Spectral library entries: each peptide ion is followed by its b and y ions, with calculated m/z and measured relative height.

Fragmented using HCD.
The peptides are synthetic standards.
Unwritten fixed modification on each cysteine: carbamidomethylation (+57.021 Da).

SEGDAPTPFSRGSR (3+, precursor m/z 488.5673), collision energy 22
mz:217.082 ab:21 "b2"
mz:274.103 ab:2 "b3"
mz:389.130 ab:3 "b4"
mz:403.717 ab:2 "y7++"
mz:460.167 ab:3 "b5"
mz:502.767 ab:36 "y9++"
mz:538.286 ab:26 "y10++"
mz:595.799 ab:7 "y11++"
mz:624.310 ab:100 "y12++"
mz:688.831 ab:2 "y13++"

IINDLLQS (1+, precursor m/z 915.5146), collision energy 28
mz:227.175 ab:13 "b2"
mz:234.108 ab:8 "y2"
mz:341.218 ab:9 "b3"
mz:456.245 ab:100 "b4"
mz:569.329 ab:59 "b5"
mz:682.413 ab:16 "b6"

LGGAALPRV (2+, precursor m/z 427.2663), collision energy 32
mz:171.113 ab:18 "b2"
mz:228.134 ab:18 "b3"
mz:299.171 ab:3 "b4"
mz:342.214 ab:3 "y7++"
mz:370.208 ab:3 "b5"
mz:371.240 ab:25 "y3"
mz:484.324 ab:18 "y4"
mz:555.361 ab:41 "y5"
mz:626.398 ab:10 "y6"
mz:683.420 ab:39 "y7"
mz:740.441 ab:100 "y8"

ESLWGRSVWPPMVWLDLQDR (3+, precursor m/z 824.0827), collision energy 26
mz:175.119 ab:7 "y1"
mz:473.243 ab:2 "y7++"
mz:531.289 ab:5 "y4"
mz:551.277 ab:8 "b9++"
mz:599.804 ab:17 "b10++"
mz:636.824 ab:2 "y10++"
mz:646.315 ab:15 "y5"
mz:648.330 ab:7 "b11++"
mz:685.350 ab:100 "y11++"
mz:713.850 ab:5 "b12++"
mz:759.400 ab:17 "y6"
mz:763.385 ab:10 "b13++"
mz:778.390 ab:5 "y12++"
mz:856.424 ab:7 "b14++"
mz:915.468 ab:14 "b8"
mz:945.479 ab:24 "y7"
mz:978.001 ab:7 "y16++"
mz:1044.547 ab:10 "y8"
mz:1071.041 ab:10 "y17++"
mz:1101.548 ab:51 "b9"
mz:1175.588 ab:3 "y9"
mz:1272.641 ab:19 "y10"
mz:1369.693 ab:8 "y11"